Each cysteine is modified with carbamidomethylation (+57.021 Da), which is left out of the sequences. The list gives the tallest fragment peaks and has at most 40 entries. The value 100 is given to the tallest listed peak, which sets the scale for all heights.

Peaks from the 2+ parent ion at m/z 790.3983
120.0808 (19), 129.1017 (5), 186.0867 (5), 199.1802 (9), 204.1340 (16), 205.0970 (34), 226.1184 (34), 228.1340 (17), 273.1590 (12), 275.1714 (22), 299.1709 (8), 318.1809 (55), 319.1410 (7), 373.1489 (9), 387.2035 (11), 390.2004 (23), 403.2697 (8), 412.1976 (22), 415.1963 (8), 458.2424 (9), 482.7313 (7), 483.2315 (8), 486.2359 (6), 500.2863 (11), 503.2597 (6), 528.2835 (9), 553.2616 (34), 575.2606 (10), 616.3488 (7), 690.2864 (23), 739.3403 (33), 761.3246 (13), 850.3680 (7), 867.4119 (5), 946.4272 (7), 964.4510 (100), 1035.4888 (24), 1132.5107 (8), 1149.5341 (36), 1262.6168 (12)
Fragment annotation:
  204.1340 y2
  275.1714 y3
  390.2004 y4
  553.2616 y5
  739.3403 y6
  964.4510 y8
  482.7313 y8++
  1035.4888 y9
  1149.5341 y10
  1262.6168 y11
  205.0970 b2
  318.1809 b3
  616.3488 b6
  129.1017 y1-H2O
  850.3680 y7-NH3
  1132.5107 y10-NH3
  528.2835 b5-NH3
  186.0867 int NA
  226.1184 int PQ
  228.1340 int IN
  299.1709 int INA
  412.1976 int PQW
  483.2315 int APQW
  575.2606 int PQWY
  690.2864 int PQWYD
  761.3246 int PQWYDA
  120.0808 immonium F
Interpretation: FGIINAPQWYDAGK
Estimated confidence: firm
Molecular formula: C75H106N18O20
Calculated mass: 1578.7831 Da
Precursor mass error: -0.7 ppm
Source protein: Chlorophyll a-b binding protein, chloroplastic (GLYMA_04G167900, A0A0R0K962)
Location: 118-131
Observed mass: 1578.782 Da

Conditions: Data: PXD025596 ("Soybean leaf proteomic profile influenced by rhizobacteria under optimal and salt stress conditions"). The sample originates from Glycine max. Digested with trypsin. Instrument of acquisition: Q Exactive HF.